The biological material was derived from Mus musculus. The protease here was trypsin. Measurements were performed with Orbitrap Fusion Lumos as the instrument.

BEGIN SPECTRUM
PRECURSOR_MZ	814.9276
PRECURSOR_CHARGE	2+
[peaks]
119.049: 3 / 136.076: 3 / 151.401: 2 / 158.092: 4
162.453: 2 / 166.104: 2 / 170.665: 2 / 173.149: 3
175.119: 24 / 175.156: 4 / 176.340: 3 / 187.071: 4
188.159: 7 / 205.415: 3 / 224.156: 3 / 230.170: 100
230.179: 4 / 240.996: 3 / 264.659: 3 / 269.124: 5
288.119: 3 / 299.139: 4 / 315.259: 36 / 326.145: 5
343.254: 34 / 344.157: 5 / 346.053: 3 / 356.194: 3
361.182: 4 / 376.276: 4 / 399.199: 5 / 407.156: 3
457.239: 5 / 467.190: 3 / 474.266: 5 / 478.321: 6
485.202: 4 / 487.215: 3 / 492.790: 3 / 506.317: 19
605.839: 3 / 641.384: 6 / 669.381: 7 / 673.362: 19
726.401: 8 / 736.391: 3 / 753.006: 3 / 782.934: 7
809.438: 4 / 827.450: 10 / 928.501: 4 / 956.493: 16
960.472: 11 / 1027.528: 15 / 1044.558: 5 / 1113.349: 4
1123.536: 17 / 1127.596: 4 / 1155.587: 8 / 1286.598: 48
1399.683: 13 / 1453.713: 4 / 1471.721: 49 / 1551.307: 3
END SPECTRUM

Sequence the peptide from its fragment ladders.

The precursor at m/z 814.9276, charge 2+, has a neutral mass of 1627.841 Da.

Starting from water plus a proton (19.018), the y series reads from the C-terminus:
y1 175.119: +156.101 = R
y(n) 361.182: +186.063 = a gap that fits W, or A + D, or E + G (order open)
y(n) 474.266: +113.084 = L/I
y(n) 673.362: +199.096 = a gap that fits A + Q (order open)
y(n) 960.472: +287.110 = a gap that fits T + W (order open)
y(n) 1123.536: +163.064 = Y
y(n) 1286.598: +163.062 = Y
From the final y ion to the whole peptide (MH+): 342.25 = L/I with the terminal +229.16

We read the b series from the N-terminus, starting from a proton (1.007):
b1 343.254: +342.247 = L/I with the terminal +229.16
b2 506.317: +163.063 = Y
b3 669.381: +163.064 = Y
b4 726.401: +57.020 = G
b5 827.450: +101.049 = T
b6 956.493: +129.043 = E
b7 1027.528: +71.035 = A
b8 1155.587: +128.059 = Q

These singly charged ions give only part of the sequence: (+229.16)-LYYGTEAQL<186.063>R. Leu and Ile weigh the same, so both are written L.

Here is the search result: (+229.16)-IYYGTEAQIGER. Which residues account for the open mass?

186.063 Da is GE, whose residues add up to 186.064.
Its calculated mass is 1627.841 Da, and the precursor gives 1627.841.

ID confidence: secure, 99%
Peak identities:
- 230.170: tag ion
- 1286.598: y11
- 315.259: a1
- 343.254: b1
- 175.119: y1
- 506.317: b2
- 673.362: y6
- 1123.536: y10
- 956.493: b6
- 1027.528: b7
- 960.472: y9
- 827.450: b5
- 1155.587: b8
- 726.401: b4
- 669.381: b3
- 478.321: a2
- 641.384: a3
- 344.157: y3-NH3
- 474.266: y4
- 457.239: y4-NH3
- 158.092: y1-NH3
- 361.182: y3
- 1127.596: a8
- 187.071: int GE
- 809.438: b5-H2O
- 928.501: a6
- 485.202: int YYGT
- 288.119: int GTE
- 136.076: immonium Y